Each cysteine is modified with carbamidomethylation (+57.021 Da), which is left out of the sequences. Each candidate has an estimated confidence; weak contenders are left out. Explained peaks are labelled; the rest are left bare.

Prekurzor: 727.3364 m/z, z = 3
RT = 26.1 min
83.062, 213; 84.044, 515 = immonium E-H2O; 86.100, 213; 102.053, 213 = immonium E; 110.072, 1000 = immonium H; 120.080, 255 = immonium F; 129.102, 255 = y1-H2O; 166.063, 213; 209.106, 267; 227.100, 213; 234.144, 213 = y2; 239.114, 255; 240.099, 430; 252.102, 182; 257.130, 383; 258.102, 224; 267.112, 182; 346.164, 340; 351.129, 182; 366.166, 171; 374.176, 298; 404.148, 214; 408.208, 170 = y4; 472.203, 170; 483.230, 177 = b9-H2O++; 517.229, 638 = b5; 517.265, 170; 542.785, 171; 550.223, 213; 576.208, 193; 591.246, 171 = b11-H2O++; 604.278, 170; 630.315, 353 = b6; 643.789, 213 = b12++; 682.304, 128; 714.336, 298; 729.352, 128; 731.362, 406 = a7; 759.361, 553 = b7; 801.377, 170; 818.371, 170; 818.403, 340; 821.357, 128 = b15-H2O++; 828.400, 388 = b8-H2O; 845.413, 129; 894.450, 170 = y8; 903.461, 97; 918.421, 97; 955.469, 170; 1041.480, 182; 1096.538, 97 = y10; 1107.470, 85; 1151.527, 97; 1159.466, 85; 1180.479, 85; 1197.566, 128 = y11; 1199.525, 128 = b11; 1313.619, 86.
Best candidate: RSSGELESHTDSPEFISSSK - 90%
Modifications: none; Formula: C90H142N26O37; Explained intensity: 45%; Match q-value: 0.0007

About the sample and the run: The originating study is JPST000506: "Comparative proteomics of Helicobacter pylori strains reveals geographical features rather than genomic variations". Sample conditions: organism: Helicobacter pylori. Protease used: trypsin.